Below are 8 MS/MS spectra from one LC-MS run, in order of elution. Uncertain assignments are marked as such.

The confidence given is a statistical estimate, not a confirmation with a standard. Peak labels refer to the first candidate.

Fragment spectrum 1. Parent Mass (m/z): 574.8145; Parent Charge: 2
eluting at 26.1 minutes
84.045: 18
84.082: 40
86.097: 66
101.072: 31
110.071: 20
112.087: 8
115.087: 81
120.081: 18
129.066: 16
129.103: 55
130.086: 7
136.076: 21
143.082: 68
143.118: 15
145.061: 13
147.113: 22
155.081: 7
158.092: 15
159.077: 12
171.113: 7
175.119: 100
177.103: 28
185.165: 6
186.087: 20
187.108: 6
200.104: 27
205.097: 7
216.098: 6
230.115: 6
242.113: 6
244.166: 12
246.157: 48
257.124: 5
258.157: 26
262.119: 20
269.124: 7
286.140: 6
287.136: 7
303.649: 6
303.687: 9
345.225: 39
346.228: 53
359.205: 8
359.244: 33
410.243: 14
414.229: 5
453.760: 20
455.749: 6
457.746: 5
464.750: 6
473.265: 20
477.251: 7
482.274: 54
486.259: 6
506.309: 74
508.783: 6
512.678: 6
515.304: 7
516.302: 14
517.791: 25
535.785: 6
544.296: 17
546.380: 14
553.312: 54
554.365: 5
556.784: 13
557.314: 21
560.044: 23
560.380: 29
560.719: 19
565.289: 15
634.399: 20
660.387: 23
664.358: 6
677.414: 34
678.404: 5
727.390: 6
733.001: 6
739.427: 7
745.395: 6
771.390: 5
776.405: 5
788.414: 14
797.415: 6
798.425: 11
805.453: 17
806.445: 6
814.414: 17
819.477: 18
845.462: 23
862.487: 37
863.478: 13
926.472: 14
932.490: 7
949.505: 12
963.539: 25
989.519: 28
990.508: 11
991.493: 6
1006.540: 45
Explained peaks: y1 +R = 175.12; y2 +A = 246.16; y3 +I = 359.24; y4 +F = 506.31; y5 +K[+43.0058] = 677.41; y6 +Q = 805.45; y7 +G = 862.49; y8 +S = 949.51; y9 +G = 1006.54; b2 +AA = 143.08; b3 +G = 200.10; b4 +S = 287.14; y1-NH3 = 158.09; y5-NH3 = 660.39; y7-NH3 = 845.46; y8-NH3 = 932.49; y9-NH3 = 989.52; b4-H2O = 269.12; a2 = 115.09; int(AGS) = 216.10; imm Q-NH3 = 84.05; imm L/I = 86.10; imm Q = 101.07; imm R-NH3 = 112.09; imm F = 120.08
Best match: AAGSGQK[+43.0058]FIAR
Reliability: probable, 90%

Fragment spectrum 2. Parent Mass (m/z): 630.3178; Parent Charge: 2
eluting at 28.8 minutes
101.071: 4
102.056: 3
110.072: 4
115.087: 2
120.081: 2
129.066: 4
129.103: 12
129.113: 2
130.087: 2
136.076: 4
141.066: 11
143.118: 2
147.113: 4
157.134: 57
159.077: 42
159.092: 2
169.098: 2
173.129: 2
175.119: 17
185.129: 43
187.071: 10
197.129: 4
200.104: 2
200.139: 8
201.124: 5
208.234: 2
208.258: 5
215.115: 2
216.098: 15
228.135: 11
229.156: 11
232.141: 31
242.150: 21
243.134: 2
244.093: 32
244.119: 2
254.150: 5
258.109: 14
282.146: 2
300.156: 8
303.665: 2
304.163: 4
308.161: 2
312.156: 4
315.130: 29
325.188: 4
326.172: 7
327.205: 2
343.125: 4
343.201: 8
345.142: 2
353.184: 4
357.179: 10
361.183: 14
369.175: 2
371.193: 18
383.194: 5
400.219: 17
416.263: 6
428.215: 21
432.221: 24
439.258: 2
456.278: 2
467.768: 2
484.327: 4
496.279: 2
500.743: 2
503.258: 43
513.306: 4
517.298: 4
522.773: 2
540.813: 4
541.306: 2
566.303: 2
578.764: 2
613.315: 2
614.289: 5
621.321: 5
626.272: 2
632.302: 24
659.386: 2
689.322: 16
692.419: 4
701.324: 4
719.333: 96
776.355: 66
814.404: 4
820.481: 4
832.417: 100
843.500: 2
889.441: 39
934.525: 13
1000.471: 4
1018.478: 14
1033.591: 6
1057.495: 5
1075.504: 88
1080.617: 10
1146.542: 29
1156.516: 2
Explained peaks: y1 +R = 175.12; y2 +G = 232.14; y3 +E = 361.18; y4 +A = 432.22; y5 +A = 503.26; y6 +E = 632.30; y7 +S = 719.33; y8 +L = 832.42; y9 +E[+57.0215] = 1018.48; y10 +G = 1075.50; y11 +A = 1146.54; b2 +LA = 185.13; b3 +G = 242.15; b4 +E[+57.0215] = 428.22; y2-NH3 = 215.12; y6-H2O = 614.29; y7-H2O = 701.32; y8-H2O = 814.40; y9-H2O = 1000.47; y9-H2O(2+) = 500.74; y10-H2O = 1057.50; a2 = 157.13; a4 = 400.22; int(AG-CO) = 101.07; int(AG) = 129.07; int(EG-CO) = 159.08; int(LS-CO) = 173.13; int(EG) = 187.07; int(LS) = 201.12; int(GE[+57.0215]-CO) = 216.10; int(GE[+57.0215]) = 244.09; int(AEG) = 258.11; int(E[+57.0215]L-H2O) = 282.15; int(E[+57.0215]L) = 300.16; int(AGE[+57.0215]) = 315.13; int(GE[+57.0215]L) = 357.18; imm E = 102.06; imm R = 129.11
Best match: LAGE[+57.0215]LSEAAEGR
Reliability: favoured, 75%

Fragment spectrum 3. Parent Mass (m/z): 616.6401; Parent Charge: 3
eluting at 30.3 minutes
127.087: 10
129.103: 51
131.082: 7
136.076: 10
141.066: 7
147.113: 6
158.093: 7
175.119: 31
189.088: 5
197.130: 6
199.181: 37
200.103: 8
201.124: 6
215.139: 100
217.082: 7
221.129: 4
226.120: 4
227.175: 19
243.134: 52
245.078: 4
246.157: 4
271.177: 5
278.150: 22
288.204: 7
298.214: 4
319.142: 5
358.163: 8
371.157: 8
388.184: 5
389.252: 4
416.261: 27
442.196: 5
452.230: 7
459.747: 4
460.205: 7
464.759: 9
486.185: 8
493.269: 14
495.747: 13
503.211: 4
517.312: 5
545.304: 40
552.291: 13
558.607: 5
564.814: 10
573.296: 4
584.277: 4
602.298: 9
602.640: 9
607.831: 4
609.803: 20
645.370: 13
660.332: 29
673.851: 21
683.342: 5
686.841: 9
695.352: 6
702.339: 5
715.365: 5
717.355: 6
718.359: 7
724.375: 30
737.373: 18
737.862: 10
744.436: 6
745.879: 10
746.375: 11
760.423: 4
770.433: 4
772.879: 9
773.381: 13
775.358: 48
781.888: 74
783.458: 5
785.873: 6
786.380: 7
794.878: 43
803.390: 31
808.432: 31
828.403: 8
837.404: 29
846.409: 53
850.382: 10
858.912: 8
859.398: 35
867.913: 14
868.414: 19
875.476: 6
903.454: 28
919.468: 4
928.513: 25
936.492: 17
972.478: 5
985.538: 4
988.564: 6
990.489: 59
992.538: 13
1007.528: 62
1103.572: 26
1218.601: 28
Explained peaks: y1 +R = 175.12; y2 +L = 288.20; y4 +GA = 416.26; y5 +E = 545.30; y6 +D = 660.33; y7 +D = 775.36; y7(2+) = 388.18; y8 +K = 903.45; y8(2+) = 452.23; y9 +S = 990.49; y9(2+) = 495.75; y10 +L = 1103.57; y10(2+) = 552.29; y11 +D = 1218.60; y11(2+) = 609.80; y12(2+) +K[+43.0058] = 695.35; y13(2+) +T = 745.88; y14(2+) +D = 803.39; y15(2+) +E = 867.91; b2 +IE = 243.13; b3 +D = 358.16; b15(2+) = 837.40; y1-NH3 = 158.09; y2-NH3 = 271.18; y9-H2O = 972.48; y12-NH3(2+) = 686.84; y13-NH3(2+) = 737.37; y14-NH3(2+) = 794.88; y15-H2O(2+) = 858.91; y15-NH3(2+) = 859.40; b15-H2O(2+) = 828.40; a2 = 215.14; int(DT-CO) = 189.09; int(LS) = 201.12; int(DT) = 217.08; int(ED) = 245.08; int(DTK[+43.0058]D) = 503.21; y13(2+) M+1 = 746.38; y15(2+) M+1 = 868.41
Best match: IEDTK[+43.0058]DLSKDDEGALR
Reliability: probable, 90%

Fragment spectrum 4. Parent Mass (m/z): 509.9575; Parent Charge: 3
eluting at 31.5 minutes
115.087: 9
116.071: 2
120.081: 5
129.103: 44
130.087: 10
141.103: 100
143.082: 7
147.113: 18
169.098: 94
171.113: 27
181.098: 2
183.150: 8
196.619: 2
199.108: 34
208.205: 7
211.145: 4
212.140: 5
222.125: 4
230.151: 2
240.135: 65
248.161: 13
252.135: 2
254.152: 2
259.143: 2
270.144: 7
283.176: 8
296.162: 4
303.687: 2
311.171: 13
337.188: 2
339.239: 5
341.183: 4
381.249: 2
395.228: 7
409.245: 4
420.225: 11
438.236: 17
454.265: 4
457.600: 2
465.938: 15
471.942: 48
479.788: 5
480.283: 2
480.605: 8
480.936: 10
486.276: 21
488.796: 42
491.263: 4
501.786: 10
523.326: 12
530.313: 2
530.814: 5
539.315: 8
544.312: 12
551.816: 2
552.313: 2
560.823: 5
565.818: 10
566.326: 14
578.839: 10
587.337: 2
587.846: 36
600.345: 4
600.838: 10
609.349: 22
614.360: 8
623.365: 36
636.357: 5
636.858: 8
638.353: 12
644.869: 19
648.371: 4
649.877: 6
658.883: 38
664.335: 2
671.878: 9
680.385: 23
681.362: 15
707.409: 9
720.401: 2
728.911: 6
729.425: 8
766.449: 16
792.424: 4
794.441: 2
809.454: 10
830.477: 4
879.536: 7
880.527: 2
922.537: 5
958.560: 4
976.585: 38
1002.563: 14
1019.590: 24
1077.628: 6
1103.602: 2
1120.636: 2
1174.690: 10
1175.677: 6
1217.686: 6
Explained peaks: y1 +K = 147.11; y2 +T = 248.16; y3 +F = 395.23; y4 +K[+43.0058] = 566.33; y5 +D = 681.36; y5(2+) = 341.18; y6 +K = 809.45; y7 +L = 922.54; y8 +P = 1019.59; y9 +T = 1120.64; y9(2+) = 560.82; y10 +P = 1217.69; y10(2+) = 609.35; y11(2+) +A = 644.87; y12(2+) +A = 680.39; y13(2+) +P = 728.91; y13(3+) = 486.28; b2 +AP = 169.10; b3 +A = 240.14; b4 +A = 311.17; y1-H2O = 129.10; y1-NH3 = 130.09; y2-H2O = 230.15; y2-NH3(2+) = 116.07; y5-NH3 = 664.34; y6-NH3 = 792.42; y8-NH3 = 1002.56; y8-NH3(2+) = 501.79; y9-NH3 = 1103.60; y9-H2O(2+) = 551.82; y9-NH3(2+) = 552.31; y10-H2O(2+) = 600.35; y10-NH3(2+) = 600.84; y11-NH3(2+) = 636.36; y12-NH3(2+) = 671.88; y13-NH3(2+) = 720.40; b3-H2O = 222.13; b6-H2O = 491.26; b9-NH3 = 830.48; a2 = 141.10; a3 = 212.14; a4 = 283.18; int(AA-CO) = 115.09; int(AA) = 143.08; int(PT-CO) = 171.11; int(PT-H2O) = 181.10; int(PL-CO) = 183.15; int(PT) = 199.11; int(PL) = 211.15; int(APT-H2O) = 252.14; int(APT) = 270.14; int(PTP) = 296.16; int(PAAP) = 337.19; int(PLK) = 339.24; int(PTPL) = 409.25; int(K[+43.0058]FT) = 420.23; int(PAAPT) = 438.24; int(PLKD) = 454.27; imm F = 120.08; y11-NH3(2+) M+1 = 636.86
Best match: APAAPTPLKDK[+43.0058]FTK
Reliability: uncertain, 40%

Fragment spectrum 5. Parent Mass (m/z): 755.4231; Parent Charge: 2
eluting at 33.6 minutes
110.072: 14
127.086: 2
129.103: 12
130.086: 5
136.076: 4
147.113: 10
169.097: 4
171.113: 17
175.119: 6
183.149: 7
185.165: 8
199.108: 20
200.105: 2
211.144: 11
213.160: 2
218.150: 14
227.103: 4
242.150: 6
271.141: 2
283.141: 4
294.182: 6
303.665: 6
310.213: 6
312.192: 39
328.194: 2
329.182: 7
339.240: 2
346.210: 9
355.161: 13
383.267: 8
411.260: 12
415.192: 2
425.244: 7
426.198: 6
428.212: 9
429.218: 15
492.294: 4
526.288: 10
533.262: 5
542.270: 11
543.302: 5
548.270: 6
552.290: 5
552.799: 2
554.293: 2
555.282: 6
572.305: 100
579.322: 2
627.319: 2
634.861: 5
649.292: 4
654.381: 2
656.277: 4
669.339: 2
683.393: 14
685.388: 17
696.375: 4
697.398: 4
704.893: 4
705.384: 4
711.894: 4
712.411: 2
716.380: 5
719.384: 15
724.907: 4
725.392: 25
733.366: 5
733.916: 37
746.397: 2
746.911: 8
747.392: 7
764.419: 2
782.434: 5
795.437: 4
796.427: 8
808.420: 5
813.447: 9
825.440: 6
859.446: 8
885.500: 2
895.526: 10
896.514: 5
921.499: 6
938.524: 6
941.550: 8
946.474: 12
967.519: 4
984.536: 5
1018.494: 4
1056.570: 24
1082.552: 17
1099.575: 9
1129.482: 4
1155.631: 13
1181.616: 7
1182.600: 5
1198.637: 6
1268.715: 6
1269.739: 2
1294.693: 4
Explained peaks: y1 +K = 147.11; y2 +A = 218.15; y3 +Q = 346.21; y5 +PE = 572.31; y6 +I = 685.39; y7 +Q = 813.45; y9 +DK[+43.0058] = 1099.58; y10 +V = 1198.64; y12(2+) +PL = 704.89; b2 +TP = 199.11; b3 +L = 312.19; b4 +V = 411.26; b5 +D = 526.29; b7 +K[+43.0058]Q = 825.44; b8 +I = 938.52; y1-H2O = 129.10; y1-NH3 = 130.09; y3-NH3 = 329.18; y5-H2O = 554.29; y5-NH3 = 555.28; y7-H2O = 795.44; y7-NH3 = 796.43; y8-NH3 = 967.52; y9-NH3 = 1082.55; y10-NH3 = 1181.62; y11-NH3 = 1294.69; y12-NH3(2+) = 696.38; b3-H2O = 294.18; b7-NH3 = 808.42; b8-NH3 = 921.50; a2 = 171.11; a4 = 383.27; parent-NH3(2+) = 746.91; int(PL-CO) = 183.15; int(LV-CO) = 185.17; int(QA) = 200.11; int(PL) = 211.14; int(LV) = 213.16; int(PE) = 227.10; int(QI) = 242.15; int(PLV) = 310.21; int(PEQ) = 355.16; int(DK[+43.0058]Q) = 415.19; int(PEQA) = 426.20
Best match: TPLVDK[+43.0058]QIPEQAK
Reliability: probable, 90%

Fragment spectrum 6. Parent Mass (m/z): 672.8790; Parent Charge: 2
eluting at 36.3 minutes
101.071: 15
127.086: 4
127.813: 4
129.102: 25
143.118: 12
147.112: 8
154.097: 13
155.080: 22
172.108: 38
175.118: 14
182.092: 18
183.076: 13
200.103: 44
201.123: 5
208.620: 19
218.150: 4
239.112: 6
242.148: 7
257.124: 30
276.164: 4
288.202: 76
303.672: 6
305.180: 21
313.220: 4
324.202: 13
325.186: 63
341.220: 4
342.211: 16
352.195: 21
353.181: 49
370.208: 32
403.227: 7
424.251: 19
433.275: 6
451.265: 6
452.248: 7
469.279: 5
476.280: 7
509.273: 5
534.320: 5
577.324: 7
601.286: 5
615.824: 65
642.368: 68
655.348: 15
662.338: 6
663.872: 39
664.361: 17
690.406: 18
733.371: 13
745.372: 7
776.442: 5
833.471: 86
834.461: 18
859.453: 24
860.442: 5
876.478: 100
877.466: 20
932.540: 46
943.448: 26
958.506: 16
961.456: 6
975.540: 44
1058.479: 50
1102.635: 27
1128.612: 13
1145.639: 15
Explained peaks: y1 +K = 147.11; y2 +A = 218.15; y3 +S = 305.18; y4 +K[+43.0058] = 476.28; y5 +T = 577.32; y6 +L = 690.41; y8 +GE = 876.48; y9 +V = 975.54; y11 +GL = 1145.64; b2 +QA = 200.10; b3 +G = 257.12; b4 +L = 370.21; b5 +V = 469.28; b7 +GE = 655.35; y1-H2O = 129.10; y2-NH3 = 201.12; y8-NH3 = 859.45; y9-NH3 = 958.51; y11-NH3 = 1128.61; b2-H2O = 182.09; b2-NH3 = 183.08; b3-H2O = 239.11; b4-H2O = 352.20; b4-NH3 = 353.18; b5-H2O = 451.27; b5-NH3 = 452.25; b6-NH3 = 509.27; a1 = 101.07; a2 = 172.11; a4 = 342.21; parent-H2O(2+) = 663.87; parent-NH3(2+) = 664.36; int(AGL) = 242.15; int(AGLV) = 341.22
Best match: QAGLVGELTK[+43.0058]SAK
Reliability: probable, 90%

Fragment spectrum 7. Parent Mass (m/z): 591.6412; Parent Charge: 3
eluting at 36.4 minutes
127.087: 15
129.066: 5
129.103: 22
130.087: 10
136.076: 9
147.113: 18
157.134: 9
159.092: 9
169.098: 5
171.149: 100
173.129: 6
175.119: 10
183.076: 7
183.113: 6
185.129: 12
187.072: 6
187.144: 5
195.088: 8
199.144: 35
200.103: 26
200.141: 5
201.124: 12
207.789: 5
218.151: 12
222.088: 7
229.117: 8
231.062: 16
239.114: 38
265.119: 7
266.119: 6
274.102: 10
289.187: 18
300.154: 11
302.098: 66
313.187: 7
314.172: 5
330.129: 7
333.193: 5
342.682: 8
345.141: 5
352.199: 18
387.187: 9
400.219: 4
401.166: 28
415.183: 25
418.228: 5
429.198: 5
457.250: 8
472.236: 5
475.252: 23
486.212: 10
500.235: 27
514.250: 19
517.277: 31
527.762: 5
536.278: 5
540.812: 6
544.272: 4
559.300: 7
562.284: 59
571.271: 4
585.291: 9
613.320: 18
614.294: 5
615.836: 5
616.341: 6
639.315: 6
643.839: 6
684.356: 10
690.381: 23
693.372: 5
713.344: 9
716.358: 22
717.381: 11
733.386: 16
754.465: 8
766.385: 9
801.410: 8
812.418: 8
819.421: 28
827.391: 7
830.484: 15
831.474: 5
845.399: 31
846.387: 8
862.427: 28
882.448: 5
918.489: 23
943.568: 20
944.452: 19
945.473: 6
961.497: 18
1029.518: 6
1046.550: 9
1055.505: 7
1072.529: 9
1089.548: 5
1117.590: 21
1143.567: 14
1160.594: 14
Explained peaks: y1 +K = 147.11; y2 +A = 218.15; y3 +A = 289.19; y4 +E = 418.23; y5 +G = 475.25; y6 +S = 562.28; y7 +K[+43.0058] = 733.39; y8 +E = 862.43; y9 +V = 961.50; y10 +Q = 1089.55; y11 +A = 1160.59; b2 +VV = 199.14; b3 +D = 314.17; b4 +D = 429.20; b5 +A = 500.24; b6 +I = 613.32; b7 +A = 684.36; b8 +Q = 812.42; y1-H2O = 129.10; y1-NH3 = 130.09; y2-H2O = 200.14; y2-NH3 = 201.12; y4-H2O = 400.22; y6-H2O = 544.27; y7-NH3 = 716.36; y8-NH3 = 845.40; y10-NH3 = 1072.53; y10-H2O(2+) = 536.28; y11-NH3 = 1143.57; a2 = 171.15; int(AI-CO) = 157.13; int(AI) = 185.13; int(DA) = 187.07; int(AQ) = 200.10; int(VE) = 229.12; int(DD) = 231.06; int(SGE) = 274.10; int(DAI) = 300.15; int(DDA) = 302.10; int(IAQ) = 313.19; int(VDD) = 330.13; int(SGEA) = 345.14; int(VDDA) = 401.17; int(DDAI) = 415.18
Best match: VVDDAIAQVEK[+43.0058]SGEAAK
Reliability: probable, 90%

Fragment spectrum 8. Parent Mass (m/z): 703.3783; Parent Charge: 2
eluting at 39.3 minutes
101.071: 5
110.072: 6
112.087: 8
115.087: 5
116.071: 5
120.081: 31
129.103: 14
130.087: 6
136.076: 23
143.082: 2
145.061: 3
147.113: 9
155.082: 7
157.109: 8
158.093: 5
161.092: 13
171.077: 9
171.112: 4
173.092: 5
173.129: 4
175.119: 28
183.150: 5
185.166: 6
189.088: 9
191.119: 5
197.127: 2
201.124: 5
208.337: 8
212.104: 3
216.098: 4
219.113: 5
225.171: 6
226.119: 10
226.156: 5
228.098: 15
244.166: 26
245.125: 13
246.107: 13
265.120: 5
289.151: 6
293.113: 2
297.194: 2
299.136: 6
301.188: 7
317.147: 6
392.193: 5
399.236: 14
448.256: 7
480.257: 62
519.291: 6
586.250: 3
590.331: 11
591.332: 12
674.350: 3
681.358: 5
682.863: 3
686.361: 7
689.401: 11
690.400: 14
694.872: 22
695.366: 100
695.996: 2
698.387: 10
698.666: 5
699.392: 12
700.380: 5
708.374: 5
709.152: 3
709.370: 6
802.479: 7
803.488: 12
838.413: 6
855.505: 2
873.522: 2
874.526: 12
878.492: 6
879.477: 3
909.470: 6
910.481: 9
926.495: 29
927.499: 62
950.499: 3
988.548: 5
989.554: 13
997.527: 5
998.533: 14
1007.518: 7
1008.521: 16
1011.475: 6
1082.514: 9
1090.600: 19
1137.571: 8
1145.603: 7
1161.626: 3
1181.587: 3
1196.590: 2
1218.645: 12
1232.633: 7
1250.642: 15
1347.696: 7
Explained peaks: y1 +R = 175.12; y4 +AFS = 480.26; y6 +ID = 708.37; y8 +LE = 950.50; y9 +G = 1007.52; b3 +RIE = 399.24; b6 +GLE = 698.39; b8 +ID = 926.50; b9 +A = 997.53; y1-H2O = 157.11; y1-NH3 = 158.09; y2-NH3 = 245.13; y3-NH3 = 392.19; b6-NH3 = 681.36; b8-NH3 = 909.47; imm R-NH3 = 112.09; imm F = 120.08
Best match: RIEGLEIDAFSR
Reliability: probable, 85%

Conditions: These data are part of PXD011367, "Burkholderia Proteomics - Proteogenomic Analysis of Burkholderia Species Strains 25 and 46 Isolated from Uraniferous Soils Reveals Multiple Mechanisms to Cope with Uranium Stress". The sample comes from Burkholderia sp. H5.7(2011). Experimental condition: strain: SRS-46; genome: SAMN08567954; material: cells; treatment: untreated (no uranium); dose: 0 µM uranium; time: 1 day; medium: 4 M medium with 0.04% yeast extract. The protease used was trypsin. Acquisition was done on Q Exactive.